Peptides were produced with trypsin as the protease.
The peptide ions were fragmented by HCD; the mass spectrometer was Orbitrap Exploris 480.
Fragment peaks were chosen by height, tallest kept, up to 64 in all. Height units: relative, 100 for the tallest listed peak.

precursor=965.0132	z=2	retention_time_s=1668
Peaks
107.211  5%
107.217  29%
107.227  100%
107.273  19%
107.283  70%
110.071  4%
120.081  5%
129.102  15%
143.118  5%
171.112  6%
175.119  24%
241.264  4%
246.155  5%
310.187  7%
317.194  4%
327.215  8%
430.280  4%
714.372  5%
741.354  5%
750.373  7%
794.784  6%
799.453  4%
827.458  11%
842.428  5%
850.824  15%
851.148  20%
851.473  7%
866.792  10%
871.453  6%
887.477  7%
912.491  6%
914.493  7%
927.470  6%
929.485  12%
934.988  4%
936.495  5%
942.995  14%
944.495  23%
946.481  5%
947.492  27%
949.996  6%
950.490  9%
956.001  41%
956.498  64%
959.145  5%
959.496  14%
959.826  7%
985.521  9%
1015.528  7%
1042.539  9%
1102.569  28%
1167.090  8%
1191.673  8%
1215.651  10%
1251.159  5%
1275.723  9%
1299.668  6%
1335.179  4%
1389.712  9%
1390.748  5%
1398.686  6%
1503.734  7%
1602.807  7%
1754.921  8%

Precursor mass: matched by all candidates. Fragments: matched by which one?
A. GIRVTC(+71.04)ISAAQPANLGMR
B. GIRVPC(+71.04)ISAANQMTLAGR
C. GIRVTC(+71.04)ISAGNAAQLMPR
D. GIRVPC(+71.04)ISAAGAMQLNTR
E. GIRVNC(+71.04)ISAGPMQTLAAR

E. Counting the matched b and y ions gives 7 for A, 7 for B, 7 for C, 7 for D and 24 for E.

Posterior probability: 90%
Assigned peaks: 956.498 (precursor-NH3(2+)), 956.001 (precursor-H2O(2+)), 1102.569 (y11), 175.119 (y1), 944.495 (y9), 827.458 (b7), 1215.651 (y12), 985.521 (b9), 1042.539 (b10), 1389.712 (y13), 1754.921 (b17), 327.215 (b3), 1602.807 (y15), 1503.734 (y14), 914.493 (b8), 750.373 (b14(2+)), 310.187 (b3-NH3), 887.477 (y8), 1015.528 (y10), 871.453 (y16-NH3(2+)), 1398.686 (b13), 171.112 (b2), 927.470 (y9-NH3), 842.428 (b16(2+)), 246.155 (y2), 143.118 (a2), 936.495 (y17(2+)), 714.372 (b6), 317.194 (y3), 430.280 (y4)